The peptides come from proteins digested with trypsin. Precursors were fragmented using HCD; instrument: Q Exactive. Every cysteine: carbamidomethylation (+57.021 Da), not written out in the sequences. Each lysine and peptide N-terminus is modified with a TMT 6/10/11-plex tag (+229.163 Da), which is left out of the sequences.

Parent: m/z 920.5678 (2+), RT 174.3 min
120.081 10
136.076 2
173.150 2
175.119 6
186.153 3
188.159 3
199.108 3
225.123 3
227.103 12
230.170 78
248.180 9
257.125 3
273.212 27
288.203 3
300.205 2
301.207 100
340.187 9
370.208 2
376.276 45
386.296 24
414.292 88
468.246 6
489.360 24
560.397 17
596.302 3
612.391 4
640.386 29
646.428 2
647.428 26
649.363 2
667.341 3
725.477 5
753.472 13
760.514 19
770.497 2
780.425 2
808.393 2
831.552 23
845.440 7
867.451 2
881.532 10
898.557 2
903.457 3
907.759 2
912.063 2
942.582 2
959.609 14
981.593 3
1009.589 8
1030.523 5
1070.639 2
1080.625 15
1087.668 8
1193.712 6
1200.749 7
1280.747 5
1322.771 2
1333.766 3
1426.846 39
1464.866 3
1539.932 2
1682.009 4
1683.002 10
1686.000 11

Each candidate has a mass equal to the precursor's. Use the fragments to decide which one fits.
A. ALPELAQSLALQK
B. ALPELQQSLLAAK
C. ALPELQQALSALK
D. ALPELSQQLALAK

Selected: C, ALPELQQALSALK. Tally of matched b and y ions: 10 for A, 15 for B, 21 for C and 12 for D.

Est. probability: 99%
Identified fragments:
376.276: y1
489.360: y2
560.397: y3
647.428: y4
760.514: y5
831.552: y6
959.609: y7
1087.668: y8
1200.749: y9
1426.846: y11
1539.932: y12
301.207: b1
414.292: b2
640.386: b4
753.472: b5
881.532: b6
1009.589: b7
1080.625: b8
1193.712: b9
1280.747: b10
1464.866: b12
942.582: y7-NH3
1070.639: y8-NH3
1333.766: b11-H2O
273.212: a1
386.296: a2
612.391: a4
725.477: a5
981.593: a7
912.063: precursor-NH3^2
199.108: internal PE-CO
227.103: internal PE
257.125: internal QQ
340.187: internal LPE
370.208: internal LQQ
468.246: internal PELQ
596.302: internal PELQQ
667.341: internal PELQQA
230.170: tag ion